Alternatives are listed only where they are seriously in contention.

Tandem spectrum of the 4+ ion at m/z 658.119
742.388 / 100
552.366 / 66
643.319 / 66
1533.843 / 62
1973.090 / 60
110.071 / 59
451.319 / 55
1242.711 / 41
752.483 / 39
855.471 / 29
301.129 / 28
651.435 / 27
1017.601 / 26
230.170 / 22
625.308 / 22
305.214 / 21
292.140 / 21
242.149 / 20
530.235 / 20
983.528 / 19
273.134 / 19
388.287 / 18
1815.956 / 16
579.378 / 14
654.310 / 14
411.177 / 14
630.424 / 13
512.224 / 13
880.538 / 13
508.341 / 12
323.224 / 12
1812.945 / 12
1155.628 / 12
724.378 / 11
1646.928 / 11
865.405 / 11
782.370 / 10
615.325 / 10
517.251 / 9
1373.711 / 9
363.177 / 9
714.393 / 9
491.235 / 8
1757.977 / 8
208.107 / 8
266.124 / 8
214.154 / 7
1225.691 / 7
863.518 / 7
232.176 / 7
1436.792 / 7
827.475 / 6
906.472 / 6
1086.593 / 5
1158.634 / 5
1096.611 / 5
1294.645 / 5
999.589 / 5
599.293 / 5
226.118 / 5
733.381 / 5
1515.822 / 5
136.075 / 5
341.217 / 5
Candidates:
  HYQTLVIQLPGHPQHQTVTK[TMTpro], 0.99
Molecular formula: C113[13C]7H190N32[15N]2O32 | Matched intensity: 77% | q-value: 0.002 | Protein: Desmoplakin (Dsp, E9Q557) | Precursor neutral mass: 2628.447 Da | Order not shown by the fragments: H1-Y2, Q3-T4, G11-H12, P13-Q14
Identified fragments:
mz,ion
110.071,imm H
136.075,imm Y
214.154,int IQ-CO
226.118,int PQ
242.149,int IQ
266.124,int QH
273.134,a2+
292.140,int PGH
301.129,b2+
305.214,tag ion
341.217,int VIQ
363.177,int HPQ
411.177,b3-H2O+
451.319,y1+
491.235,int PQHQ
512.224,b4-H2O+
517.251,int PGHPQ
530.235,b4+
552.366,y2+
615.325,a5+
625.308,b5-H2O+
643.319,b5+
651.435,y3+
654.310,int PGHPQH
714.393,a6+
724.378,b6-H2O+
742.388,b6+
752.483,y4+
827.475,a7+
855.471,b7+
863.518,y5-NH3+
880.538,y5+
983.528,b8+
999.589,y6-H2O+
1017.601,y6+
1096.611,b9+
1225.691,y8-NH3+
1242.711,y8+
1436.792,y10+
1515.822,y11-H2O+
1533.843,y11+
1646.928,y12+

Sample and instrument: Sampled organism(s): Mus musculus. Conditions of this sample: strain: C57BL/6J; genotype: wild type; mixed in run: ages 6, 15, 24 and 30 months. Protein cleavage by trypsin. Instrument of acquisition: Orbitrap Fusion Lumos.